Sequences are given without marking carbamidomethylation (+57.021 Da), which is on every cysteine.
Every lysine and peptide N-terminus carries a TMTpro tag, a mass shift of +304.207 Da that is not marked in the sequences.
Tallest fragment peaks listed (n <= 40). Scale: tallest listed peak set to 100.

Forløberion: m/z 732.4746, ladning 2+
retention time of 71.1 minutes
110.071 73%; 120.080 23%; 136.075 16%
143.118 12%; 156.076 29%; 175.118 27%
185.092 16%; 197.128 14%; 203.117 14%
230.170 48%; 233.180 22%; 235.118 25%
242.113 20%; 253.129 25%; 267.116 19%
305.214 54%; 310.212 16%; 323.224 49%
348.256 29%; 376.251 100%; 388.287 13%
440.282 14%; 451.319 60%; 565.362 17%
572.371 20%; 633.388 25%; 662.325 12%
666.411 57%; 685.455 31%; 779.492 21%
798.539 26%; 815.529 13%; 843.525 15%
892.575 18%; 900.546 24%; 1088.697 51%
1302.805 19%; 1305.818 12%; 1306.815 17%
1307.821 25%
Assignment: APVLISQK
Est. probability: 98%
Modifications: only the fixed ones | Explained intensity: 43% | Bonds covered: 5 of 7 | Measured neutral mass: 1462.935 Da | Peptide ends: one end was not made by the enzyme
Peak labels:
mz,ion
376.251,b1
451.319,y1
666.411,y3
305.214,cleaved tag
1088.697,y7
685.455,b4
348.256,a1
798.539,b5
779.492,y4
572.371,b3
892.575,y5
310.212,int PVL

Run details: The sample originates from Homo sapiens. Digestion enzyme: trypsin. MS instrument: Orbitrap Exploris 480 | fragmentation: HCD.